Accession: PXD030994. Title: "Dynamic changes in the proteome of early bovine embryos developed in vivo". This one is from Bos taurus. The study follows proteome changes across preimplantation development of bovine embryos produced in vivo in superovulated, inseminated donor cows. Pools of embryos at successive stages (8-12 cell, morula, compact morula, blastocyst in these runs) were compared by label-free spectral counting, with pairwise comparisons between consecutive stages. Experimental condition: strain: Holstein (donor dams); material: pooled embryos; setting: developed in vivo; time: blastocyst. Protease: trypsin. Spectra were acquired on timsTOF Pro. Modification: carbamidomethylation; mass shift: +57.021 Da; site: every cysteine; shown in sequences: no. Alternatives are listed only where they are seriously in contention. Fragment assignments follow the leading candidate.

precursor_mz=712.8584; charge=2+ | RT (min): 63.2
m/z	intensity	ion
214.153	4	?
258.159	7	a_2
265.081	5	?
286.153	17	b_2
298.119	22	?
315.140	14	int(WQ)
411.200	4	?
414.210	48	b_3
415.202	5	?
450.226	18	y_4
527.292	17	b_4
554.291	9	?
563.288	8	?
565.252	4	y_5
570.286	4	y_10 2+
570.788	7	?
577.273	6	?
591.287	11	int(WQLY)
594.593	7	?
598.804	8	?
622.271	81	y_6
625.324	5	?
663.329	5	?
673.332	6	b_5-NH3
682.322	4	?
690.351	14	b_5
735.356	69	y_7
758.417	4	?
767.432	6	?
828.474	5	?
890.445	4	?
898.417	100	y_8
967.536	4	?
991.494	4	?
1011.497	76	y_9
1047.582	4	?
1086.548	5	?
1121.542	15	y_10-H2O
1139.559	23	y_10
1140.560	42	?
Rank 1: VWQLYIGDTSSR
Reliability: 99%
Alternative assignments: none
Modified residues: none
Chemical formula: C64H97N17O20
Precursor error: -5.1 ppm
Backbone bonds with an ion: 7 of 11
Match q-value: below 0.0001
Measured neutral mass: 1423.702 Da